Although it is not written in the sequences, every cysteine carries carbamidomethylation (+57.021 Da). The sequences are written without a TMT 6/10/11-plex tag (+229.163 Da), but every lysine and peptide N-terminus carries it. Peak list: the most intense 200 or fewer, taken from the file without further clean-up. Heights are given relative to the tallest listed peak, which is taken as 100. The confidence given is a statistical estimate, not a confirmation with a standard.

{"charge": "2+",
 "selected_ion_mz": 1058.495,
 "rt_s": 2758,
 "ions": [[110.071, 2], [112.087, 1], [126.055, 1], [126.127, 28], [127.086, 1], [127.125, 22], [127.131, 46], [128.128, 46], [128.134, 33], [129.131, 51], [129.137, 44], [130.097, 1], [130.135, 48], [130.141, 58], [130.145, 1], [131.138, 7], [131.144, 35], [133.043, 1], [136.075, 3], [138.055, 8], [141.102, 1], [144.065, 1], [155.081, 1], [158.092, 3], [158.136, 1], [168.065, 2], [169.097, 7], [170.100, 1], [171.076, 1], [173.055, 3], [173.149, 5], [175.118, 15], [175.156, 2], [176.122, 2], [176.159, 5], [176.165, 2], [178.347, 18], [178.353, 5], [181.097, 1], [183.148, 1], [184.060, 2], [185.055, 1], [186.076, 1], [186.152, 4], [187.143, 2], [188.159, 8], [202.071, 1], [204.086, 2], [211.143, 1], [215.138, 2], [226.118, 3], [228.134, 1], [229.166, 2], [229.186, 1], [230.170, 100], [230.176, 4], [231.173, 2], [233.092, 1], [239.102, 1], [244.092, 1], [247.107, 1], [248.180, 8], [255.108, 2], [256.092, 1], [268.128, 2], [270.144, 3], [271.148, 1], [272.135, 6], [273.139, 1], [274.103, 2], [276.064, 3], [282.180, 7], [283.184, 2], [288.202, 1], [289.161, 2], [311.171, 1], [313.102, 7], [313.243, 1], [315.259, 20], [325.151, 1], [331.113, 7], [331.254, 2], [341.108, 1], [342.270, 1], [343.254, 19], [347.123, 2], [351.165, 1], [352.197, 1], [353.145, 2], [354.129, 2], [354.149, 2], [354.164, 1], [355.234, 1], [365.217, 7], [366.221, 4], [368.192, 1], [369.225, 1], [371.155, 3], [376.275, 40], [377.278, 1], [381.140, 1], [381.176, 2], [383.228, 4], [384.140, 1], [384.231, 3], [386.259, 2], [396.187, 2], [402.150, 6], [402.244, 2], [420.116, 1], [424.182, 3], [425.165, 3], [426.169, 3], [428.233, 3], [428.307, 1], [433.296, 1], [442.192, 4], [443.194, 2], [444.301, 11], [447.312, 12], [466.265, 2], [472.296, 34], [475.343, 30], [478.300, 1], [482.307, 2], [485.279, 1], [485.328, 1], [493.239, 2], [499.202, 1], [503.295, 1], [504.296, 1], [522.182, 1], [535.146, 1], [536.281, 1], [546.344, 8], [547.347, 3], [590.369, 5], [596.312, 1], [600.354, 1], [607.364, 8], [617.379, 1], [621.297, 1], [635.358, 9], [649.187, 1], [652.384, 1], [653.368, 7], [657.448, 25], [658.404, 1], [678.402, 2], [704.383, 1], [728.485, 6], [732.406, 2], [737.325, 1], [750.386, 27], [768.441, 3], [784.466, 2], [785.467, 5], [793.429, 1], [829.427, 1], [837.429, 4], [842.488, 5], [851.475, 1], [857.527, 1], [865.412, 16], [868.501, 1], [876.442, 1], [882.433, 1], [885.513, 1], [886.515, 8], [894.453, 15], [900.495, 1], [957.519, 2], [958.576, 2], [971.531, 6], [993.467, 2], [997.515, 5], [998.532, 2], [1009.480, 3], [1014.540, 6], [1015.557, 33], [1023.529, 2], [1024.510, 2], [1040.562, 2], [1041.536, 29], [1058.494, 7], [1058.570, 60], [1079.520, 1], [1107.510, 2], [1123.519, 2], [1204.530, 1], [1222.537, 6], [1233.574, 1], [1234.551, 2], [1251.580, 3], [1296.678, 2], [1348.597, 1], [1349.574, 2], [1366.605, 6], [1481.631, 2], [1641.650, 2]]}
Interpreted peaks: 376.275 y1 +K, 475.343 y2 +V, 590.369 y3 +D, 837.429 y5 +SC, 894.453 y6 +G, 1009.480 y7 +D, 1123.519 y8 +N, 1251.580 y9 +Q, 1481.631 y11 +DD, 343.254 b1 +I, 472.296 b2 +E, 635.358 b3 +Y, 750.386 b4 +D, 865.412 b5 +D, 993.467 b6 +Q, 1107.510 b7 +N, 1222.537 b8 +D, 1641.650 b12, 876.442 y6-H2O, 1233.574 y9-H2O, 1234.551 y9-NH3, 1204.530 b8-H2O, 1349.574 b10-NH3, 315.259 a1, 444.301 a2, 607.364 a3, 1079.520 a7, 1058.494 parent++, 420.116 DGSC internal, 522.182 YDDQ internal, 133.043 imm. C(cam), 136.075 imm. Y, 230.170 whole tag, 126.127 reporter ion, 127.125 reporter ion, 127.131 reporter ion, 128.128 reporter ion, 128.134 reporter ion, 129.131 reporter ion, 129.137 reporter ion, 130.135 reporter ion, 130.141 reporter ion, 130.145 reporter ion, 131.138 reporter ion, 131.144 reporter ion, 231.173 whole tag M+1, 377.278 y1 M+1
Rank 1: IEYDDQNDGSCDVK
Certainty: 99%
Modifications: only the fixed ones
Chemical formula: C82[13C]8H140N20[15N]2O34S
Theoretical neutral mass: 2114.9832 Da
Share of listed intensity explained: 60%
Cleavages seen: 12 of 13
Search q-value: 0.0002
Observed mass: 2114.975 Da
Residues whose order the peaks leave open: S10-C11

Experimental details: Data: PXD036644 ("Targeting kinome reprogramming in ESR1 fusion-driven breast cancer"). Organisms in this study: Homo sapiens and Mus musculus. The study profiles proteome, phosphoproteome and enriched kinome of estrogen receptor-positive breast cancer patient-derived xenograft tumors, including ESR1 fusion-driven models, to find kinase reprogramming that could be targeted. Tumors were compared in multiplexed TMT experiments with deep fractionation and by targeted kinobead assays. Experimental condition: material: patient-derived xenograft tumor; clinical group: ER-positive breast cancer; fraction: 05. Digestion protease: trypsin. The instrument in this experiment was LTQ Orbitrap; ions were fragmented by HCD.